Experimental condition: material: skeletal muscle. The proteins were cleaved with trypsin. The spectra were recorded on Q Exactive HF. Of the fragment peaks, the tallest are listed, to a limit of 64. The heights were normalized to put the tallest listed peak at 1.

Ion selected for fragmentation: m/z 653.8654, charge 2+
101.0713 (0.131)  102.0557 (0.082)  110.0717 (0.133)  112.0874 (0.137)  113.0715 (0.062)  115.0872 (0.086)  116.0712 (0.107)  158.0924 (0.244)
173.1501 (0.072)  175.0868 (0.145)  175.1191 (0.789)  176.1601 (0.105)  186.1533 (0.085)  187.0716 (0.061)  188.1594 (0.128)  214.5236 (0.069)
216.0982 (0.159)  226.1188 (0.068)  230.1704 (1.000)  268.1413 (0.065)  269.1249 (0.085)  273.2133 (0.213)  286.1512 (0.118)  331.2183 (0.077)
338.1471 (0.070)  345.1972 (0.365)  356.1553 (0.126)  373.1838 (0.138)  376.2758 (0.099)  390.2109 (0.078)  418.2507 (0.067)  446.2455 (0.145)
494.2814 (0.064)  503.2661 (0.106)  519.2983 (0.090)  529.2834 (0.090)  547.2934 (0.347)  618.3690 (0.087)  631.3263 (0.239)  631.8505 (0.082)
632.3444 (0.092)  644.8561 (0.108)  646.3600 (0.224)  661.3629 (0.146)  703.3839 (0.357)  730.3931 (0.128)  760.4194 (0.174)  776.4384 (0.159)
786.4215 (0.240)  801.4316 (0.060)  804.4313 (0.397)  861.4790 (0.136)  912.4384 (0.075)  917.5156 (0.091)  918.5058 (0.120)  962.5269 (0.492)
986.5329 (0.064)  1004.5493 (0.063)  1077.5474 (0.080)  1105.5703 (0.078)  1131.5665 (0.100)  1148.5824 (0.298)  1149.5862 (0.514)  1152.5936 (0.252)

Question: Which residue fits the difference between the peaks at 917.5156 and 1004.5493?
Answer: The gap equals 87.0337 and corresponds to serine (S), which has a residue mass of 87.0320.

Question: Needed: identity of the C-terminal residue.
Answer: Arginine, R.

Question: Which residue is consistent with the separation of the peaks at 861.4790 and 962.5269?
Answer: Gap: 101.0479 | Match: threonine (T) | Residue mass: 101.0477

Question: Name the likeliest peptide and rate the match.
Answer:
- (+229.16)-DTTVGTLSQR	0.99

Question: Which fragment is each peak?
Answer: {"immonium Q": 101.0713, "immonium R-NH3": 112.0874, "y1-NH3": 158.0924, "y1": 175.1191, "internal SQ": 216.0982, "tag ion": 230.1704, "y2-NH3": 286.1512, "b1": 345.1972, "y3-NH3": 373.1838, "y3": 390.2109, "a2": 418.2507, "b2": 446.2455, "a3": 519.2983, "b3-H2O": 529.2834, "b3": 547.2934, "a4": 618.3690, "p-H2O 2+": 644.8561, "b4": 646.3600, "y6": 661.3629, "b5": 703.3839, "a6": 776.4384, "b6-H2O": 786.4215, "b6": 804.4313, "y8": 861.4790, "b7": 917.5156, "y9": 962.5269, "b8-H2O": 986.5329, "b8": 1004.5493}

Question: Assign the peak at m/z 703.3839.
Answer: At m/z 703.3839: b5, corresponding to the first 5 residues (DTTVG), charge 1+.

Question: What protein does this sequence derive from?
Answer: 26S proteasome non-ATPase regulatory subunit 7 (Psmd7, P26516), residues 181 to 190.

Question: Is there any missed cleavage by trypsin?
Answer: No missed sites.